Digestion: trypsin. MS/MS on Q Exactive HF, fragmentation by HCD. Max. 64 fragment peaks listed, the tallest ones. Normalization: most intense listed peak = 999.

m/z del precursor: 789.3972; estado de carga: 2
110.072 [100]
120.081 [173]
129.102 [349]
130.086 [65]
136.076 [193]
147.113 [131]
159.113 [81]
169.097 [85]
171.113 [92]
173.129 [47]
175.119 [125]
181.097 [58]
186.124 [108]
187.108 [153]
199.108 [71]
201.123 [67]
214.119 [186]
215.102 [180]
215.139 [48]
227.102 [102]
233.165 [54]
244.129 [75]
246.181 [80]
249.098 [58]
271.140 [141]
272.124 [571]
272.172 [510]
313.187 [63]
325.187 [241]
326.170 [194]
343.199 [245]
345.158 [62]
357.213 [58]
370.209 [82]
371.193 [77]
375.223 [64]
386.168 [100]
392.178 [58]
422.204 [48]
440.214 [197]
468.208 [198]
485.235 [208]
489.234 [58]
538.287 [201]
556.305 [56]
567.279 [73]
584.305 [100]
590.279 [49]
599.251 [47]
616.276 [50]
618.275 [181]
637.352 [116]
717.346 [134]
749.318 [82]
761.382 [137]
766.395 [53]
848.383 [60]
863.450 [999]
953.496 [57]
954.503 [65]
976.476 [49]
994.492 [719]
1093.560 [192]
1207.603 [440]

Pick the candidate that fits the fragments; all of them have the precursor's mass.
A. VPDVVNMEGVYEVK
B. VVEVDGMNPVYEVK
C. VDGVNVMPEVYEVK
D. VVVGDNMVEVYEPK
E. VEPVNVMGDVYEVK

Answer: C (VDGVNVMPEVYEVK).

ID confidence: secure, 99%
Ions assigned: y7 at 863.45, y8 at 994.49, b3 at 272.12, y10 at 1207.60, y1-H2O at 129.10, a4 at 343.20, b5 at 485.24, y4 at 538.29, b5-NH3 at 468.21, int PEV at 326.17, imm Y at 136.08, y9 at 1093.56, int VN at 214.12, int PEVYE at 618.28, b2 at 215.10, a2 at 187.11, int GVN at 271.14, int PEVYEV at 717.35, y1 at 147.11, y5 at 637.35, int VN-CO at 186.12, int PE at 227.10, b6 at 584.31, int DGVN at 386.17, int GVNV at 370.21, y2 at 246.18, b4 at 371.19, a3 at 244.13, b6-NH3 at 567.28, int PE-CO at 199.11, y1-NH3 at 130.09, y3 at 375.22, int VNV at 313.19, int NVM at 345.16, y8-NH3²⁺ at 489.23, int EVY at 392.18, y3-H2O at 357.21, a6 at 556.31, y6 at 766.40, y8-H2O at 976.48